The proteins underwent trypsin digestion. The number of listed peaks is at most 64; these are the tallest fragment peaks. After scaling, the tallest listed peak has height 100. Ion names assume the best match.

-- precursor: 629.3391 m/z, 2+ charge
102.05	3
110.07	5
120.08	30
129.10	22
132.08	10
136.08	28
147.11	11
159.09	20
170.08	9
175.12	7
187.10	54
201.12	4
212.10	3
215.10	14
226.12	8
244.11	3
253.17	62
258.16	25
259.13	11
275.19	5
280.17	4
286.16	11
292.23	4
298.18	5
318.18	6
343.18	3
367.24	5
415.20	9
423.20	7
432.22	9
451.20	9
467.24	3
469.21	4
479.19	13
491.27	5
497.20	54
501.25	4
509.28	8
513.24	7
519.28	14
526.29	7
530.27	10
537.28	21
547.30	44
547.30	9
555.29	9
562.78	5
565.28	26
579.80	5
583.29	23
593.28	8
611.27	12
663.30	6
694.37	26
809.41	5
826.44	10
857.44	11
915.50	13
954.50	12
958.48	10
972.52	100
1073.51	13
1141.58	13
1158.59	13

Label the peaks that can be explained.
972.52 y8, 129.10 a2, 159.09 immonium W, 1141.58 y10-17, 1158.59 y10, 147.11 y1, 826.44 b7, 432.22 y4, 318.18 y3, 579.80 y10(2+), 809.41 b7-17, 102.05 immonium E

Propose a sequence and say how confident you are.
VGERVWVNGNK (95%)

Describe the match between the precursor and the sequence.
Computed m/z 629.3386, giving +0.9 ppm error.

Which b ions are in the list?
b7.

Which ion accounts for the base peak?
That's y8 at m/z 972.52, in other words the last 8 residues (RVWVNGNK), charge 1+.

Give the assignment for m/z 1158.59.
The signal at m/z 1158.59 corresponds to y10, namely the last 10 residues (GERVWVNGNK), charge 1+.